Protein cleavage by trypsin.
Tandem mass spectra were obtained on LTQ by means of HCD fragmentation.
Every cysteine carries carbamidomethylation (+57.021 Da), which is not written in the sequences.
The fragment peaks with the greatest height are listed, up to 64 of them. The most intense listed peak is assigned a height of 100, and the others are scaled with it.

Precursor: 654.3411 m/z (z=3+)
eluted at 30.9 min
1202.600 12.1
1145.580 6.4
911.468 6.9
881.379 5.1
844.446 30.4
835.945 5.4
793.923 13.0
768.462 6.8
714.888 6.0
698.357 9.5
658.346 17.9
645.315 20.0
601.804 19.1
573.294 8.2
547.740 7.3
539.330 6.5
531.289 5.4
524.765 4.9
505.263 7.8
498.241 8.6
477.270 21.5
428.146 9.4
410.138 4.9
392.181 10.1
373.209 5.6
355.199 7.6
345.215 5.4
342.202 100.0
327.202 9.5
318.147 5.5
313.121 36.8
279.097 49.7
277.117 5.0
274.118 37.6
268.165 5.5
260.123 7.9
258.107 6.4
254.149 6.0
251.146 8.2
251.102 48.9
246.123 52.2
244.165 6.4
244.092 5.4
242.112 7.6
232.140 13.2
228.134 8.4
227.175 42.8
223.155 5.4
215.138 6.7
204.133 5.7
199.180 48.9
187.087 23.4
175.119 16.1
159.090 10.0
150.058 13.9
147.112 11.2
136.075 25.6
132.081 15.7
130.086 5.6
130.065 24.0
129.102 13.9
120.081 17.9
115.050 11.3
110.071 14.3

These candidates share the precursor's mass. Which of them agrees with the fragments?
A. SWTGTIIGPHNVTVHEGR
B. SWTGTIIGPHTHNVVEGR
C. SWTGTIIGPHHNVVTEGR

A

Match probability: 0.99
Explained peaks:
- 110.071: imm H
- 159.090: imm W
- 175.119: y1
- 232.140: y2
- 242.112: int(TGT-H2O)
- 246.123: a2
- 260.123: int(TGT)
- 268.165: int(IGP)
- 274.118: b2
- 373.209: int(TGTI)
- 498.241: y4
- 524.765: y9²⁺
- 573.294: y10²⁺
- 601.804: y11²⁺
- 658.346: y12²⁺
- 698.357: y6
- 714.888: y13²⁺
- 793.923: y15²⁺
- 844.446: y16²⁺
- 911.468: y8
- 1145.580: y10
- 1202.600: y11